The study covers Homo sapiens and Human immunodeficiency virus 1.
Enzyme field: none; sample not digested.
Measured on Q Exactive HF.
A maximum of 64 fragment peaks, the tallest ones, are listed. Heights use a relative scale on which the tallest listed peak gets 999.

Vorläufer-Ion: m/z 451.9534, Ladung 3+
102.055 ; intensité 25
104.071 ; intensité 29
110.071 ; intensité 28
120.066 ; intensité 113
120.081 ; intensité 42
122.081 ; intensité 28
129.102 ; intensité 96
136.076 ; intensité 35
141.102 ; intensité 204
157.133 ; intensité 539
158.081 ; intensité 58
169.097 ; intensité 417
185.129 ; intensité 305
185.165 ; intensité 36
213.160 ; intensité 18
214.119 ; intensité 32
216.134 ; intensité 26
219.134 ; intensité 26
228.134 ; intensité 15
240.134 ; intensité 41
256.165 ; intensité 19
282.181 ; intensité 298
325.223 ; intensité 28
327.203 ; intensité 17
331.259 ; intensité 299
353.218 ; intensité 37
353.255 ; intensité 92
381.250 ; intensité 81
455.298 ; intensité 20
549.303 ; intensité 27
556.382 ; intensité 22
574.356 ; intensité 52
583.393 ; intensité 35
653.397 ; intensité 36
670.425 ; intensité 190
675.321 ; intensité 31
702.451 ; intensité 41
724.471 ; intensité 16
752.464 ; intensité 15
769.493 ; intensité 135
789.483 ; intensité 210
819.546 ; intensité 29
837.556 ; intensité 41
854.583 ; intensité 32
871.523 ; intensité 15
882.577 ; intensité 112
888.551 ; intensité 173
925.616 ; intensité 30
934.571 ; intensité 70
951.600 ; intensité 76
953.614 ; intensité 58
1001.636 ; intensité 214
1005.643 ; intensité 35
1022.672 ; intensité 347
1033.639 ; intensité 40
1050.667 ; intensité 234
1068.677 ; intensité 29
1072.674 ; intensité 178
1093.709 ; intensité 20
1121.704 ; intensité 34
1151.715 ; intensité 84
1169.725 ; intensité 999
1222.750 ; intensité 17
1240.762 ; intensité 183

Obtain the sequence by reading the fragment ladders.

Given a precursor m/z of 451.9534 and a charge of 3+, the neutral mass equals 1352.838 Da.

Stepping through the y ions from the C-terminus, beginning from water plus a proton (19.018):
y1 120.066: +101.048 = T
y2 219.134: +99.068 = V
y? 574.356: +355.222 = an open gap
y? 702.451: +128.095 = K
y? 789.483: +87.032 = S
y? 888.551: +99.068 = V
y? 1001.636: +113.085 = L/I
y? 1072.674: +71.038 = A
y? 1169.725: +97.051 = P
y? 1240.762: +71.037 = A
Step from the last y ion to MH+: 113.08 = L/I

From a start of one proton (1.007), the b ions read from the N-terminal end:
b2 185.129: +184.122 = tentatively A + L/I, order unknown
b3 282.181: +97.052 = P
b4 353.218: +71.037 = A

That gives LAPALVSK[355.222 Da]VT; these steps do not settle the rest. Any L could be I.

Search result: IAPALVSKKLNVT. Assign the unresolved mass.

355.222 Da is KLN, whose residues add up to 355.222.
Total: 1352.839 Da calculated, 1352.838 Da from the precursor.

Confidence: 99%
Matched peaks: 102.055 y1-H2O, 120.066 y1, 141.102 int(AP-CO), 157.133 a2, 169.097 int(AP), 185.129 b2, 185.165 int(LV-CO), 213.160 int(LV), 214.119 int(NV), 216.134 int(SK), 219.134 y2, 228.134 int(LN), 240.134 int(APA), 282.181 b3, 325.223 a4, 327.203 int(LNV), 353.218 b4, 381.250 int(PALV), 455.298 int(KLNV), 574.356 y5, 702.451 y6, 789.483 y7, 871.523 y8-NH3, 888.551 y8, 1001.636 y9, 1072.674 y10, 1151.715 y11-H2O, 1169.725 y11, 1222.750 y12-H2O, 1240.762 y12